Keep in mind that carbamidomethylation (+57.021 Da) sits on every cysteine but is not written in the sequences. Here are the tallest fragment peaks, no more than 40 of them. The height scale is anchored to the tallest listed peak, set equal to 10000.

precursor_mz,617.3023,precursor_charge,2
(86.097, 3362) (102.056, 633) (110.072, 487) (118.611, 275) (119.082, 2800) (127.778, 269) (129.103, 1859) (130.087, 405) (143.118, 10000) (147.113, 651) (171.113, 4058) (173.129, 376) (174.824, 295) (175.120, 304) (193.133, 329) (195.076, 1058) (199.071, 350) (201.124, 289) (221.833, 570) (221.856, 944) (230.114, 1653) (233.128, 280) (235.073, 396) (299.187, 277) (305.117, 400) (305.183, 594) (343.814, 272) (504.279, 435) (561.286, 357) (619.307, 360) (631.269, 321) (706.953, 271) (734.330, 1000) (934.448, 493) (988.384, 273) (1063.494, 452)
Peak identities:
y1+ +K	147.113
y3+ +SA	305.183
y5+ +AQ	504.279
y6+ +D	619.307
y7+ +D	734.330
y9+ +SL	934.448
y10+ +E	1063.494
b2+ +AV	171.113
y1-H2O+	129.103
y1-NH3+	130.087
y2-NH3+	201.124
a2+	143.118
imm L/I	86.097
imm E	102.056
Putative IDs:
1. AVESLDDAQSAK (firm, 99%)
Modified residues: none | Calculated monoisotopic mass: 1232.5885 Da | Error: +1.3 ppm | Bonds covered: 7 of 11 | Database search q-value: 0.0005 | Organism: Sordaria macrospora

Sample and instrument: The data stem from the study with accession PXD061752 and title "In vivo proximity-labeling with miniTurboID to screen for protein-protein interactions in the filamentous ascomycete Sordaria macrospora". The specimen is from Sordaria macrospora. Conditions of this sample: material: mycelium, biotin affinity-enriched proteins; medium: Biomalt maize medium. Digestion: trypsin. The mass spectrometer was Q Exactive HF. The peak lists were processed by MaxQuant, which moves fragments of known charge to their 1+ m/z.